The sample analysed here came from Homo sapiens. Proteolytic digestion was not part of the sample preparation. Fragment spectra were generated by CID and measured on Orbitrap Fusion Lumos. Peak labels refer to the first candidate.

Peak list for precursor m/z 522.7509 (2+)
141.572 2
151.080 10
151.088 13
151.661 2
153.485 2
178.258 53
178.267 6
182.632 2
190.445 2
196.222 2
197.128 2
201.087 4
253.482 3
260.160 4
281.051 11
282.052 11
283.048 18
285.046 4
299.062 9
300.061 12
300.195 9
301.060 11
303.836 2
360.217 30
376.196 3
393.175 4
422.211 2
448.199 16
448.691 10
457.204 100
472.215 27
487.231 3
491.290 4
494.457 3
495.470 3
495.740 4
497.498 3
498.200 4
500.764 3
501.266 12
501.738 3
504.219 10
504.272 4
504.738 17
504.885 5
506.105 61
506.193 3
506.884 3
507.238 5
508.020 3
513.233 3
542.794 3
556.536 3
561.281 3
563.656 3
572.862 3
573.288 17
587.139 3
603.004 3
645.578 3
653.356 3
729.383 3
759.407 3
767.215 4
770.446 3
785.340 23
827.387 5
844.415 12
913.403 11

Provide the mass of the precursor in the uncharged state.
Neutral mass: 1043.487 Da; formula: (m/z − 1.00728) × 2.

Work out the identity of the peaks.
457.204	b8^2
472.215	b4
785.340	b7
573.288	y5
448.199	b8-H2O^2
844.415	y7
913.403	b8
448.691	b8-NH3^2
827.387	y7-NH3
201.087	b2
260.160	y2
393.175	b7^2
487.231	y8^2
729.383	y6

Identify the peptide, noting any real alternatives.
AEDRPSEQL
Match probability: 99%

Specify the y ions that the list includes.
y2, y5, y6, y7 and y8.